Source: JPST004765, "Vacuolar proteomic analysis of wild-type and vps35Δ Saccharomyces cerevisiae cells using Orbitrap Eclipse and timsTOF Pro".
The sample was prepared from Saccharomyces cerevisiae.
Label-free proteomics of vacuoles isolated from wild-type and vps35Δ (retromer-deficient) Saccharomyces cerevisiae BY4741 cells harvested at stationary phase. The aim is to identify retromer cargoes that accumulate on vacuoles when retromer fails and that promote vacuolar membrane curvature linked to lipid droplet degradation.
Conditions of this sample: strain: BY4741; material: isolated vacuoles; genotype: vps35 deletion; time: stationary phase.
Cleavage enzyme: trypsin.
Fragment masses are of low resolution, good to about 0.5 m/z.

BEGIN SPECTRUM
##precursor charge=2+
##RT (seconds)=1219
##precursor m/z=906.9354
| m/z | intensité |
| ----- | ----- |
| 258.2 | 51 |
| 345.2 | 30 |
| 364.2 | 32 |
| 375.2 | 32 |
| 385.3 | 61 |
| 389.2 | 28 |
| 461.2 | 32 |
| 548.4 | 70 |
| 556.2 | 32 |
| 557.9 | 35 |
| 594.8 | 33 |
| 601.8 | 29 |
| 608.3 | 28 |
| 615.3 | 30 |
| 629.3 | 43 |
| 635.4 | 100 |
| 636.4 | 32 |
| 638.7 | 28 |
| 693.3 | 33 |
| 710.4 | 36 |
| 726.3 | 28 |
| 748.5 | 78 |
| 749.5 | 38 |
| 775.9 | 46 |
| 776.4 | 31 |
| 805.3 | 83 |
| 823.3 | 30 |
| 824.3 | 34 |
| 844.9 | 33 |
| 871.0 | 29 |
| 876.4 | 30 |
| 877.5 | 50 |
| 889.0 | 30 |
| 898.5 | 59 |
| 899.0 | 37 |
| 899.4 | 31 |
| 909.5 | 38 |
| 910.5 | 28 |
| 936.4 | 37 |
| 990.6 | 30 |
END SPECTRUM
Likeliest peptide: FDTDGTGELELSYLPR 0.99
Theoretical neutral mass: 1811.8578 Da; Matched intensity: 45%; Backbone bonds with an ion: 8 of 15; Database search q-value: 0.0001; Organism: Saccharomyces cerevisiae; Measured neutral mass: 1811.856 Da; Order taken from the database: F1-D2, D4-E8, L14-R16
Explained peaks:
364.2: b3
385.3: y3
461.2: b4-H2O
548.4: y4
635.4: y5
636.4: y5 M+1
748.5: y6
749.5: y6 M+1
775.9: y14²⁺
805.3: b8-H2O
823.3: b8
877.5: y7
936.4: b9
990.6: y8